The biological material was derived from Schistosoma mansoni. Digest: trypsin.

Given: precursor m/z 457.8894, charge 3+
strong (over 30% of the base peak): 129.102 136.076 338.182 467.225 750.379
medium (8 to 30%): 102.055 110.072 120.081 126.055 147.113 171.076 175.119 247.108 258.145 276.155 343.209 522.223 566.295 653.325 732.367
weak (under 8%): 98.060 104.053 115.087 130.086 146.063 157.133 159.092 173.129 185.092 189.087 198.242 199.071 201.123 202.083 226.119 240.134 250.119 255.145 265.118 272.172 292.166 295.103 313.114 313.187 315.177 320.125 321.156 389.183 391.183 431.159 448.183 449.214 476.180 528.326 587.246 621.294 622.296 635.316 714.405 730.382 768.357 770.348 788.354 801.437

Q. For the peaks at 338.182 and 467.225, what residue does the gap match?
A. Spacing 129.043 -> glutamate (E), residue mass 129.043.

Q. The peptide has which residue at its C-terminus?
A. Residue: arginine (R).

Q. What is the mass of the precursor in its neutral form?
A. Mass (neutral) 1370.646 Da, computed as (m/z − 1.00728) × 3.

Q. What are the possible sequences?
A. ESNYKPSVEYR
Reliability: 99%

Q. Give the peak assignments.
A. 102.055 (a1), 136.076 (imm Y), 175.119 (y1), 185.092 (int. PS), 189.087 (a2), 199.071 (b2-H2O), 202.083 (int. SN), 292.166 (int. YK), 313.114 (b3-H2O), 313.187 (int. KPS), 321.156 (y2-NH3), 338.182 (y2), 449.214 (y3-H2O), 467.225 (y3), 476.180 (b4-H2O), 566.295 (y4), 635.316 (y5-H2O), 653.325 (y5), 732.367 (y6-H2O), 750.379 (y6), 788.354 (b7-H2O)

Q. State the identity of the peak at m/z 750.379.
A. m/z 750.379 represents y6, namely the last 6 residues (PSVEYR), charge 1+.

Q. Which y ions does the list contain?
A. y1, y2, y3, y4, y5 and y6.

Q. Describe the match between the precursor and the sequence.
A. m/z (calc) = 457.8895; error = -0.2 ppm.

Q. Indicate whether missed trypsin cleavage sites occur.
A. No missed sites.